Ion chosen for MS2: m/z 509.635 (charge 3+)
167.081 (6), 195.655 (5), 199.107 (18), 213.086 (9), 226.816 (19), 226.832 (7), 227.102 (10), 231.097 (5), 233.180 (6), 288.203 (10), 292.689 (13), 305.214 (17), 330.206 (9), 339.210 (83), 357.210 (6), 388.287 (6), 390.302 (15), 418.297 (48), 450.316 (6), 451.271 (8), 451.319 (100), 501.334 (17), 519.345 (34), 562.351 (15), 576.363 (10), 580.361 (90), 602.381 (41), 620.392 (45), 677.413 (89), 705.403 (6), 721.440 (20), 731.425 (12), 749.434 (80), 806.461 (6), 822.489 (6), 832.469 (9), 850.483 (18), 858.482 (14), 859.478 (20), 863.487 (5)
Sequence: [TMTpro]-ITTETPEK[TMTpro]
Probability: 99%
Mods: a TMTpro tag on the N-terminus and a TMTpro tag on K8
Elemental formula: C55[13C]14H117N11[15N]4O22
Calculated mass: 1525.8849 Da
Cleavages seen: 7 of 7
Order not shown by the fragments: none
Peak labels: 199.107: int. TP, 213.086: int. TE-H2O, 227.102: int. PE, 231.097: int. TE, 305.214: tag ion, 330.206: y3-H2O++, 339.210: y3++, 390.302: a1, 418.297: b1, 451.319: y1, 501.334: b2-H2O, 519.345: b2, 562.351: y2-H2O, 580.361: y2, 602.381: b3-H2O, 620.392: b3, 677.413: y3, 721.440: a4, 731.425: b4-H2O, 749.434: b4, 822.489: a5, 832.469: b5-H2O, 850.483: b5

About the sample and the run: Peptides were generated by digestion with trypsin. The experiment used Orbitrap Fusion Lumos as its mass spectrometer.